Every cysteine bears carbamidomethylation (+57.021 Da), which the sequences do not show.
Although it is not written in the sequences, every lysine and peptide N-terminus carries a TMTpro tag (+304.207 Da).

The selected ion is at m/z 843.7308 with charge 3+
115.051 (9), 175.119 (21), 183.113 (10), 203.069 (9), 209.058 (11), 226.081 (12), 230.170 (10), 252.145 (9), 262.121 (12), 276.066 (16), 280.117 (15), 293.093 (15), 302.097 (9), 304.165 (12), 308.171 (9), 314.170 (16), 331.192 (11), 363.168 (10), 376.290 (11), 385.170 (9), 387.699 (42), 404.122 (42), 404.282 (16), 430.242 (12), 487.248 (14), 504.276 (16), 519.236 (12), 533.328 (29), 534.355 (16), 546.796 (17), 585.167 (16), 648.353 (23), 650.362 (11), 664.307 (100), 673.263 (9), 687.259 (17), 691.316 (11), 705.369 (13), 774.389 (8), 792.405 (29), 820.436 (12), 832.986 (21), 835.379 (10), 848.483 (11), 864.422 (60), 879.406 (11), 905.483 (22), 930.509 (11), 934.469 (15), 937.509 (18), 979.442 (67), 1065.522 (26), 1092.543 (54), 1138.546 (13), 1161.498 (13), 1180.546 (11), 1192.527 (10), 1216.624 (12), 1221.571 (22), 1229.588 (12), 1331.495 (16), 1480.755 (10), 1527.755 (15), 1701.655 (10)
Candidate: VEN[+0.9840]GSLCDQEIDSICSIER, 0.99
Formula: C96[13C]7H170N26[15N]2O41S2
Intensity explained: 53%
Organism: Homo sapiens
Precursor neutral mass: 2528.171 Da
Order taken from the database: S13-I14, S16-I17
Peak labels: y1 +R = 175.119, y2 +E = 304.165, y4 +SI = 504.276, y5 +C = 664.307, y7 +SI = 864.422, y8 +D = 979.442, y9 +I = 1092.543, y10 +E = 1221.571, b1 +V = 404.282, b2 +E = 533.328, b3 +N[+0.9840] = 648.353, b4 +G = 705.369, b5 +S = 792.405, b6 +L = 905.483, b7 +C = 1065.522, b8 +D = 1180.546, y4-NH3 = 487.248, b5-H2O = 774.389, a1 = 376.290, internal-CD = 276.066, internal-EN[+0.9840]G = 302.097, internal-CDQ = 404.122

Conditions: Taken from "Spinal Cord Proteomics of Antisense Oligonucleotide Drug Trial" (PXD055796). Sample source (organism): Homo sapiens. Sample conditions: run type: fraction series; material: spinal cord tissue; extract: high-pH reversed-phase peptide fraction; fraction: 25. Digestion: trypsin. Recorded with HCD fragmentation (instrument: Orbitrap Astral).